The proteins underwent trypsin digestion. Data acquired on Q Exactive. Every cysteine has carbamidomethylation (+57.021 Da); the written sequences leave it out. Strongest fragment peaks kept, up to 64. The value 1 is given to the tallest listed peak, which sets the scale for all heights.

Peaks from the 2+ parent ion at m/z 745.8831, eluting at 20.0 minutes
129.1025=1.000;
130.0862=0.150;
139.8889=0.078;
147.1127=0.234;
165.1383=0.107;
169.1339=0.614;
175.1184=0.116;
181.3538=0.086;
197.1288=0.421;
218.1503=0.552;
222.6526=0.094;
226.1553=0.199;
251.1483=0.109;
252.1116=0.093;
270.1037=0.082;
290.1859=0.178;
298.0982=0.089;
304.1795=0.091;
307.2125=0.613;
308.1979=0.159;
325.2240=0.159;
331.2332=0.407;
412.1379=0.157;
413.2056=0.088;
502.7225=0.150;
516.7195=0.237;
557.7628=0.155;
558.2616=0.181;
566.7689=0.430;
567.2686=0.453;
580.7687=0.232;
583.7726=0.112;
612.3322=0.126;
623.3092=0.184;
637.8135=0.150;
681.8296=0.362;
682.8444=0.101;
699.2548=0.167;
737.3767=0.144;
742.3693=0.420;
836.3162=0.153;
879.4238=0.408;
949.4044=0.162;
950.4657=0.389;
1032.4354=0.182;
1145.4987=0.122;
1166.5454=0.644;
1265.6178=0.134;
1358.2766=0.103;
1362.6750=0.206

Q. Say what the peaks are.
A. y1-H2O at 129.10; y1-NH3 at 130.09; y1 at 147.11; internal PV-CO at 169.13; internal PV at 197.13; y2 at 218.15; b2 at 226.16; internal HL at 251.15; internal HN at 252.11; internal CH-CO at 270.10; internal CH at 298.10; b3-H2O at 307.21; b3-NH3 at 308.20; b3 at 325.22; y3 at 331.23; internal HNC at 412.14; internal PVSE at 413.21; b10++ at 580.77; y10++ at 583.77; b6 at 612.33; y12++ at 681.83; parent-NH3++ at 737.38; y6 at 742.37; y7 at 879.42; y8 at 950.47; y10 at 1166.55; y11 at 1265.62; y12 at 1362.68

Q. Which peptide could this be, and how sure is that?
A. KPVSEAHNCHLAK - secure, 99%

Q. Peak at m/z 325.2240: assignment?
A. m/z 325.2240 represents b3, namely the first 3 residues (KPV), charge 1+.

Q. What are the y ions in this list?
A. y1, y2, y3, y6, y7, y8, y10, y11 and y12.

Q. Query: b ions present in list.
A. b2, b3, b6 and b10.

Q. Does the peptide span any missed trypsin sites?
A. None were missed.